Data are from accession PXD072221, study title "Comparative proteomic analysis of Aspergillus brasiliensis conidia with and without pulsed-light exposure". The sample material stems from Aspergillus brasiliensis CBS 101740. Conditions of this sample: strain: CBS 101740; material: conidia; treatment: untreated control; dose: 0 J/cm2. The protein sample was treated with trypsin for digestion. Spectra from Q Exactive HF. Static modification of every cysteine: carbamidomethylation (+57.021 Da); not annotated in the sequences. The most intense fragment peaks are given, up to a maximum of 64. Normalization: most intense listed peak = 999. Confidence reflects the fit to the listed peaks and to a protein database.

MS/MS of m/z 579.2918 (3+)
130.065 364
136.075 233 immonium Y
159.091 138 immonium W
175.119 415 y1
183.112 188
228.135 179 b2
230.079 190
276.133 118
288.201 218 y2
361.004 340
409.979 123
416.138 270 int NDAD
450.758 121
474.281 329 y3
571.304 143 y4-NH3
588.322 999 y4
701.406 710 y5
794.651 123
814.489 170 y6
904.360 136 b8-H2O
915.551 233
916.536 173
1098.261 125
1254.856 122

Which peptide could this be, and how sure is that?
INDADYETLLNWIR
Confidence: 0.99

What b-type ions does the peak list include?
b2.

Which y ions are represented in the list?
y1, y2, y3, y4, y5 and y6.

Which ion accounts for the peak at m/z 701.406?
What appears at m/z 701.406 is y5, namely the last 5 residues (LNWIR), charge 1+.

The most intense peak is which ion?
The signal at m/z 588.322 corresponds to y4, namely the last 4 residues (NWIR), charge 1+.